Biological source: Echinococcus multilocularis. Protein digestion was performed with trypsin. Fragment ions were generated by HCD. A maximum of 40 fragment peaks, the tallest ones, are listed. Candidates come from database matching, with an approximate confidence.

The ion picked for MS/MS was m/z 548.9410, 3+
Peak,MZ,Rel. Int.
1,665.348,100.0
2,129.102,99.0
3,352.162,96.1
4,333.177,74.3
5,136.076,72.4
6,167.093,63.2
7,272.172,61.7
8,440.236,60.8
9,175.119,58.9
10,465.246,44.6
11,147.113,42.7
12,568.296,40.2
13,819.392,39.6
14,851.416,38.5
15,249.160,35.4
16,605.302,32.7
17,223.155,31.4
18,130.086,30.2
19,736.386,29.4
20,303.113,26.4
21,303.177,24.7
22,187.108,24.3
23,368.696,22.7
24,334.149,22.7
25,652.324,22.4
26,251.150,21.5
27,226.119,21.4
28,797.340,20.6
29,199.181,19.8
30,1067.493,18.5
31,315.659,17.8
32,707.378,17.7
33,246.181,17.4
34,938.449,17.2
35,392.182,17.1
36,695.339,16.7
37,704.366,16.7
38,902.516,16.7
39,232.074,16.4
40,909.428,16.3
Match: DVHIIESDAPQHQR
P(correct): 0.99
PTMs: none
Chemical formula: C69H109N23O24
Calculated mass: 1643.8016 Da
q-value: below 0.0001
Precursor neutral mass: 1643.801 Da
Stretches of unproven order: D1-H3
Annotation: 175.119 is y1+, 187.108 is a2+, 223.155 is int HI-CO, 226.119 is int PQ, 251.150 is int HI, 303.177 is y2+, 333.177 is y5++, 334.149 is b3-H2O+, 352.162 is b3+, 368.696 is y6++, 440.236 is y3+, 465.246 is b4+, 568.296 is y4+, 665.348 is y5+, 707.378 is b6+, 736.386 is y6+, 851.416 is y7+, 909.428 is b8+, 938.449 is y8+, 1067.493 is y9+